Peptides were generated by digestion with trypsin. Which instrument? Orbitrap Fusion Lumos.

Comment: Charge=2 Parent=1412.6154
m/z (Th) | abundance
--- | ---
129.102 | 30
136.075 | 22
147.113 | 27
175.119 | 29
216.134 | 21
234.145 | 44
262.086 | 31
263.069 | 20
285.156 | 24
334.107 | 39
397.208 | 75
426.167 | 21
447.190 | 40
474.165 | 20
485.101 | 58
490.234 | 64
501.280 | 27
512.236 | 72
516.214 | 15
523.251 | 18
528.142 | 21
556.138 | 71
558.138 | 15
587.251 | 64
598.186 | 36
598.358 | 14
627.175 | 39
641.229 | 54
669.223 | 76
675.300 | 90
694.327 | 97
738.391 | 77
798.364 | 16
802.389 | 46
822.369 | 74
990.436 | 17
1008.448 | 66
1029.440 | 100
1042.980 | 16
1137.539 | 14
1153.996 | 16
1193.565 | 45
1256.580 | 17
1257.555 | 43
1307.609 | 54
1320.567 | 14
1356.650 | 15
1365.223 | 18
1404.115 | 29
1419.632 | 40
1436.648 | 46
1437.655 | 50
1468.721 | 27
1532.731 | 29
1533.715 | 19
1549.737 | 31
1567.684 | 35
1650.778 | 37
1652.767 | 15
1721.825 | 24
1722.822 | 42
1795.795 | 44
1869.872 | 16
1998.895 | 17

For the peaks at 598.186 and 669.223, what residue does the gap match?
The interval measures 71.037 and matches alanine (A), residue mass 71.037.

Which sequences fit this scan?
1. IAM[+15.9949]DC[+47.9847]AASEFATLENGKWFYDYSK [90%]

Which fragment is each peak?
129.102,y1-H2O
136.075,imm. Y
147.113,y1
216.134,y2-H2O
234.145,y2
263.069,internal M[+15.9949]D
334.107,internal AM[+15.9949]D
397.208,y3
426.167,internal FYD
447.190,b4
485.101,internal AM[+15.9949]DC[+47.9847]
512.236,y4
598.186,b5
641.229,a6
669.223,b6
675.300,y5
822.369,y6
990.436,y7-H2O
1008.448,y7
1042.980,y17^2
1193.565,y9
1307.609,y10
1419.632,y11-NH3
1436.648,y11
1437.655,y11 isotope
1549.737,y12
1650.778,y13
1721.825,y14
1722.822,y14 isotope

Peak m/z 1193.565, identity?
The peak at m/z 1193.565 is y9: the last 9 residues (GKWFYDYSK), charge 1+.

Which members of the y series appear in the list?
y1, y2, y3, y4, y5, y6, y7, y9, y10, y11, y12, y13, y14 and y17.

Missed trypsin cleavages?
After K17; 1 in total.

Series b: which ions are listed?
b4, b5 and b6.